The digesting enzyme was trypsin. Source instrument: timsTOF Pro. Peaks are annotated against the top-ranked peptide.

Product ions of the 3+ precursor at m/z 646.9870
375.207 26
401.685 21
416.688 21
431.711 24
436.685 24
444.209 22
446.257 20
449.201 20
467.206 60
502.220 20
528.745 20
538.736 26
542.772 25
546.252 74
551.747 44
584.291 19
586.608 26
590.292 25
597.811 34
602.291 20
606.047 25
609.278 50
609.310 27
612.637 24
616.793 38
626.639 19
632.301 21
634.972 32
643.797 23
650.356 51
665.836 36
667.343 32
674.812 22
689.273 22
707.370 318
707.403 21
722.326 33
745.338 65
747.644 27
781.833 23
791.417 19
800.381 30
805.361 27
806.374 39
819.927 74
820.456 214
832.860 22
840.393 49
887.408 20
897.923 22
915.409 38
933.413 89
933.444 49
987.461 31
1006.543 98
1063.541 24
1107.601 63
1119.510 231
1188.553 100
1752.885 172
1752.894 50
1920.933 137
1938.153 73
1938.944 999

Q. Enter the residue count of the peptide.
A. Length: 18 residues.

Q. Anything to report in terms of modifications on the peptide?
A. No modification to report.

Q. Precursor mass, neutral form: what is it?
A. The expression (m/z − 1.00728) × 3 evaluates to 1937.939 Da.

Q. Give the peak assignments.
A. 446.257 y4, 650.356 y6 +GF, 707.370 y7 +G, 820.456 y8 +L, 1006.543 y9 +W, 1107.601 y10 +T, 597.811 y11^2+ +S, 791.417 y14^2+ +HLH, 819.927 y15^2+ +G, 1752.885 y16 +N, 745.338 b7, 416.688 b8^2+ +S, 933.413 b9 +T, 467.206 b9^2+, 1119.510 b10 +W, 616.793 b11^2+ +L, 840.393 b16^2+, 915.409 b9-18, 551.747 b10-17^2+, 1938.944 parent

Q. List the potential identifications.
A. DANGHLHSTWLGGFDAIK
Confidence: 99%
Lower-ranked matches: none

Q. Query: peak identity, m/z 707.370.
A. The peak at m/z 707.370 is y7: the last 7 residues (GGFDAIK), charge 1+.

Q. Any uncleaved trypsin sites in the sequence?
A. None were missed.

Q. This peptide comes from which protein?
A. C-type mannose-binding lectin (MBL-1, Q8JJ68, Oncorhynchus mykiss), residues 109 to 126.